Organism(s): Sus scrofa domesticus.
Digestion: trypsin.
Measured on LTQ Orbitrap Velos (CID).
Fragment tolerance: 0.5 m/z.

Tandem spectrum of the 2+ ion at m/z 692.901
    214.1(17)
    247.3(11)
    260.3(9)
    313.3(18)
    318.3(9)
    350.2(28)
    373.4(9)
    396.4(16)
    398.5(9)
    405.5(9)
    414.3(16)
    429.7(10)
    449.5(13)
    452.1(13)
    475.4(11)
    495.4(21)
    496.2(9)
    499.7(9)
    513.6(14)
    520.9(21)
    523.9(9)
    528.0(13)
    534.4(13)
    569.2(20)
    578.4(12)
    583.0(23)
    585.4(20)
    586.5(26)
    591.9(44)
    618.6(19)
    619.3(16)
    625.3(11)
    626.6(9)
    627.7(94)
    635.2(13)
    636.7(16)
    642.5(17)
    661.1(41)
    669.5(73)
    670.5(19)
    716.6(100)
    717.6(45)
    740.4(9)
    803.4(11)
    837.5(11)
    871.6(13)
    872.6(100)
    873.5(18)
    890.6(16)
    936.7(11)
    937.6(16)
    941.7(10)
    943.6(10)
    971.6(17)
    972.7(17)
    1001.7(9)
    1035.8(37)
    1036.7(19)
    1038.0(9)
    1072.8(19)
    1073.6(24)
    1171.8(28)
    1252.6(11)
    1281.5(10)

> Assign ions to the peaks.
350.2  y3
619.3  y6
716.6  y7
872.6  y8
971.6  y9
1072.8  y10
1171.8  y11
586.5  y11++
214.1  b2
313.3  b3
414.3  b4
669.5  b6
936.7  b9
1035.8  b10
591.9  b11++
627.7  b12++
396.4  b4-H2O
495.4  b5-H2O
496.2  b5-H2O 13C
670.5  b6 13C
717.6  y7 13C
873.5  y8 13C
1036.7  b10 13C

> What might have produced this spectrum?
VNVTVRPGLVM[Oxidation]AL (firm)

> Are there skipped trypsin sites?
The peptide contains none.